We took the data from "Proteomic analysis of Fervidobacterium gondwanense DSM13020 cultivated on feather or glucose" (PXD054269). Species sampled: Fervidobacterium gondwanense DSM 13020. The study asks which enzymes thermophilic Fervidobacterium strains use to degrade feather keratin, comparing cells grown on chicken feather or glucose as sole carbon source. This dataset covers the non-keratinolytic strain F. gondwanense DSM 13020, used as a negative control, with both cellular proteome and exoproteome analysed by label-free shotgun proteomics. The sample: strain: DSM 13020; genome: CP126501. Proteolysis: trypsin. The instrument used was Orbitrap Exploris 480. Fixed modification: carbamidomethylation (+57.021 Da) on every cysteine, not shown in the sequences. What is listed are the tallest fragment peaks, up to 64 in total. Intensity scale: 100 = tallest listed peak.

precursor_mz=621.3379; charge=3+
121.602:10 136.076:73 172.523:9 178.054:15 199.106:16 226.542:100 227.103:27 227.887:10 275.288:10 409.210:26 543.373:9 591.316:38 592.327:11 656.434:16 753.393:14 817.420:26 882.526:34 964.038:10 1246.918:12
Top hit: KLTIISPEYPEPM(ox)ISK 90%
Modified residues: oxidation on M13
Formula: C85H140N18O26S
Theoretical neutral mass: 1860.9907 Da
Mass error: +0.6 ppm
Cleavages seen: 4 of 15
Protein match: Elongation factor G (SAMN02745226_00200, A0A1M7RV98)
Protein positions: 379-394
Protein's organism: Fervidobacterium gondwanense
Measured neutral mass: 1860.992 Da
Residues whose order the peaks leave open: K1-S6, P7-E8, P10-E11, P12-K16
Assignments: 136.08: Imm-Y, 199.11: internal PE-CO, 227.10: internal PE, 409.21: y7(2+), 591.32: y5, 656.43: b6, 817.42: y7, 882.53: b8